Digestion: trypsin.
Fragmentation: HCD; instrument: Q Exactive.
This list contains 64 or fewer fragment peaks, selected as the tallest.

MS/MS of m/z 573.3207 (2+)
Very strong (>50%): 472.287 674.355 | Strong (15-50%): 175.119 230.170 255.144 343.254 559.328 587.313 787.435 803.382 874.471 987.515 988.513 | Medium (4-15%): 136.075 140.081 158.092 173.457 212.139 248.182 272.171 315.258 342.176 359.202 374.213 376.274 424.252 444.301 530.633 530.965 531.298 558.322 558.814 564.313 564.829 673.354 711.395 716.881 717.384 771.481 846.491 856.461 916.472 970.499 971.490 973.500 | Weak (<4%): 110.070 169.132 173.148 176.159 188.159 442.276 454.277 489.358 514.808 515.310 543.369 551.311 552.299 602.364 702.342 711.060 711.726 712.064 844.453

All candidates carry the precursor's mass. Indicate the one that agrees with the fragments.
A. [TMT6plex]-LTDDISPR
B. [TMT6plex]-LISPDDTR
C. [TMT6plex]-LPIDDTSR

A, which is [TMT6plex]-LTDDISPR.

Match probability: 0.99
Explained peaks: b4 674.355 | y4 472.287 | tag ion 230.170 | y2-NH3 255.144 | y5 587.313 | b3 559.328 | b6 874.471 | y1 175.119 | b5 787.435 | y7 803.382 | b1 343.254 | y2 272.171 | a1 315.258 | p-H2O^2+ 564.313 | y3-NH3 342.176 | y1-NH3 158.092 | b6-H2O 856.461 | y3 359.202 | b2 444.301 | y4-H2O 454.277 | y6 702.342